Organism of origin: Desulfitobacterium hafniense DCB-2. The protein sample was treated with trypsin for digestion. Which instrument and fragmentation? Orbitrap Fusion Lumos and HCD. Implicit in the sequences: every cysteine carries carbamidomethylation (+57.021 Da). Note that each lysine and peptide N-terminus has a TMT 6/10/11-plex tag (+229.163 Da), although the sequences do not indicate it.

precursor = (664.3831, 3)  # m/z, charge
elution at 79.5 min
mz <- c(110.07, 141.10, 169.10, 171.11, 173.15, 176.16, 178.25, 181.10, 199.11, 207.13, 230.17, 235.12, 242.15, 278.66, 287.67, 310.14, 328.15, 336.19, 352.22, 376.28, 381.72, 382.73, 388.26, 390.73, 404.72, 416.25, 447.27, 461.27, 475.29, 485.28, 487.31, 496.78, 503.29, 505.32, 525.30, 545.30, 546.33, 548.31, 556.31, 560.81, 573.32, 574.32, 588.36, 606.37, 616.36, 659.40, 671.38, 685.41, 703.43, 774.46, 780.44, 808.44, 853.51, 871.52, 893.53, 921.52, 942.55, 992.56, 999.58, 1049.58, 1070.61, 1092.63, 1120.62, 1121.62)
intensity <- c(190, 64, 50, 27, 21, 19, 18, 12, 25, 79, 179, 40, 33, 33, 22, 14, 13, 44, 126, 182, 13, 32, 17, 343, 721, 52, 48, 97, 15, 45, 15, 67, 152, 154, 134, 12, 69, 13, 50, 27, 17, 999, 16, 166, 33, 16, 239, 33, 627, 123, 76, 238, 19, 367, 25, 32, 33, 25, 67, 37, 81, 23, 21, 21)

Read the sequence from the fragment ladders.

The precursor ion at m/z 664.3831 carries charge 3+, so its neutral mass is 1990.127 Da.

y series read C-terminus first; origin at water plus a proton (19.018):
y1 376.28: +357.26 = K(+229.16)
y2 505.32: +129.04 = E
y3 606.37: +101.05 = T
y4 703.43: +97.06 = P
y5 774.46: +71.03 = A
y6 871.52: +97.06 = P
y7 942.55: +71.03 = A
y8 999.58: +57.03 = G
y9 1070.61: +71.03 = A
From the final y ion to the full peptide (MH+): 920.52 = a gap of unknown composition

The b-ion series, read from the N-terminus, with a start of 1.007 (one proton):
b1 416.25: +415.24 = W with the terminal +229.16
b2 503.29: +87.04 = S
b3 574.32: +71.03 = A
b4 671.38: +97.06 = P
b5 808.44: +137.06 = H
b6 921.52: +113.08 = L/I
b7 992.56: +71.04 = A
b8 1049.58: +57.02 = G
b9 1120.62: +71.04 = A

With a calculated mass of 1990.104 Da, WSAPHIAGAPAPTEK is the matched peptide. The steps do not tell L from I, so the letters chosen there are not shown by the ladders.

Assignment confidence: high
Assignments: 110.07 = immonium H, 141.10 = AP-CO internal, 169.10 = AP internal, 171.11 = PT-CO internal, 181.10 = PT-H2O internal, 199.11 = PT internal, 207.13 = PH-CO internal, 230.17 = cleaved tag, 235.12 = PH internal, 242.15 = IAG internal, 310.14 = PTE-H2O internal, 328.15 = PTE internal, 352.22 = y4²⁺, 376.28 = y1, 388.26 = a1, 404.72 = b5²⁺, 416.25 = b1, 461.27 = b6²⁺, 475.29 = a2, 485.28 = b2-H2O, 487.31 = y2-H2O, 496.78 = b7²⁺, 503.29 = b2, 505.32 = y2, 525.30 = b8²⁺, 546.33 = a3, 556.31 = b3-H2O, 560.81 = b9²⁺, 574.32 = b3, 588.36 = y3-H2O, 606.37 = y3, 671.38 = b4, 685.41 = y4-H2O, 703.43 = y4, 774.46 = y5, 780.44 = a5, 808.44 = b5, 853.51 = y6-H2O, 871.52 = y6, 893.53 = a6, 921.52 = b6, 942.55 = y7, 992.56 = b7, 999.58 = y8, 1049.58 = b8, 1070.61 = y9, 1092.63 = a9, 1120.62 = b9, 1121.62 = b9 isotope